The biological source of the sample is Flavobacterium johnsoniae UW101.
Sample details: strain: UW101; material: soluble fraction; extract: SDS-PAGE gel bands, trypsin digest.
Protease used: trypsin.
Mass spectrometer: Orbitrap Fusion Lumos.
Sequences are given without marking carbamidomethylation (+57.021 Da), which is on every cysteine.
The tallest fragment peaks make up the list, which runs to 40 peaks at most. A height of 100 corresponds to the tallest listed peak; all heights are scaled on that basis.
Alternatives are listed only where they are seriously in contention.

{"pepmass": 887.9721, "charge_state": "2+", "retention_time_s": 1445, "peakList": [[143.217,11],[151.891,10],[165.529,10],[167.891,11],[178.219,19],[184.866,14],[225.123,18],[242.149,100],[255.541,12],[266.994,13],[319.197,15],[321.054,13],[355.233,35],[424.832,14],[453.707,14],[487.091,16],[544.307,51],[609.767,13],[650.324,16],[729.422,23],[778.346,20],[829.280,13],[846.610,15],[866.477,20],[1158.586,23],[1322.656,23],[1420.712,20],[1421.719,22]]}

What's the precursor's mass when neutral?
Mass (neutral) 1773.930 Da, computed as (m/z − 1.00728) × 2.

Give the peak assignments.
225.123 -> b2-NH3 | 242.149 -> b2 | 319.197 -> y3 | 355.233 -> b3 | 544.307 -> y5 | 729.422 -> y7 | 866.477 -> y8 | 1158.586 -> y10 | 1420.712 -> y12 | 1421.719 -> y12 iso1

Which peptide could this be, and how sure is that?
LQIVYYEHGKPQTAK
How sure: confident

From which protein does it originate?
Glutamyl-tRNA synthetase (Fjoh_1005, A5FL88), residues 399 to 413.

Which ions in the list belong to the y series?
y3, y5, y7, y8, y10 and y12.

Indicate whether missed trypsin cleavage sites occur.
No, none.

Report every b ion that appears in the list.
b2 and b3.